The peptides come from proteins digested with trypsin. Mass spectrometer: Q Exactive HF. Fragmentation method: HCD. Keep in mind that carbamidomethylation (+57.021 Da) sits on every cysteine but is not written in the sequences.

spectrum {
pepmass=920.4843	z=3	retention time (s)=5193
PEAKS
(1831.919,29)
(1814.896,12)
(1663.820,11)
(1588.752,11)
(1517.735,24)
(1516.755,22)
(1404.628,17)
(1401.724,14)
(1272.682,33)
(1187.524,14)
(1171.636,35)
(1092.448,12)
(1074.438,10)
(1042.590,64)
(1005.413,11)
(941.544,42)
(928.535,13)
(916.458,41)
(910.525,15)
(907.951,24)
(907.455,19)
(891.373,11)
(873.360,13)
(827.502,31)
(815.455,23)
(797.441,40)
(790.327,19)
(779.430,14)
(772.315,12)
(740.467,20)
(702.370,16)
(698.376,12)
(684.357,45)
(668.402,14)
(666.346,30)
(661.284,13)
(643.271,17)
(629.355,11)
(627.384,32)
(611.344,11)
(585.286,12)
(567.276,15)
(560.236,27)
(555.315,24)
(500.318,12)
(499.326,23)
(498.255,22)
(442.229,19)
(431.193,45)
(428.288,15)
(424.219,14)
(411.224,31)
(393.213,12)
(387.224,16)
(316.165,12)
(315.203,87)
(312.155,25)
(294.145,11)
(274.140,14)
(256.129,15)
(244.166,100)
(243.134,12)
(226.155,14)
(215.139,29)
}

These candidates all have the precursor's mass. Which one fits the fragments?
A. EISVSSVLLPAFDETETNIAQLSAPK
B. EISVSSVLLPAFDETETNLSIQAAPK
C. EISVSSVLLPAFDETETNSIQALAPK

C fits best.

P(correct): 0.99
Peak assignments:
m/z 244.166: y_2
m/z 315.203: y_3
m/z 428.288: y_4
m/z 499.326: y_5
m/z 627.384: y_6
m/z 740.467: y_7
m/z 827.502: y_8
m/z 941.544: y_9
m/z 1042.590: y_10
m/z 1171.636: y_11
m/z 1272.682: y_12
m/z 1401.724: y_13
m/z 1516.755: y_14
m/z 1663.820: y_15
m/z 1831.919: y_17
m/z 916.458: y_17²⁺
m/z 243.134: b_2
m/z 702.370: b_7
m/z 815.455: b_8
m/z 928.535: b_9
m/z 226.155: y_2-H2O
m/z 1814.896: y_17-NH3
m/z 907.455: y_17-H2O²⁺
m/z 907.951: y_17-NH3²⁺
m/z 312.155: b_3-H2O
m/z 411.224: b_4-H2O
m/z 498.255: b_5-H2O
m/z 585.286: b_6-H2O
m/z 684.357: b_7-H2O
m/z 797.441: b_8-H2O
m/z 910.525: b_9-H2O
m/z 215.139: a_2
m/z 256.129: internal SVS-H2O
m/z 274.140: internal SVS
m/z 316.165: internal PAF
m/z 387.224: internal ISVS
m/z 431.193: internal PAFD
m/z 560.236: internal PAFDE
m/z 661.284: internal PAFDET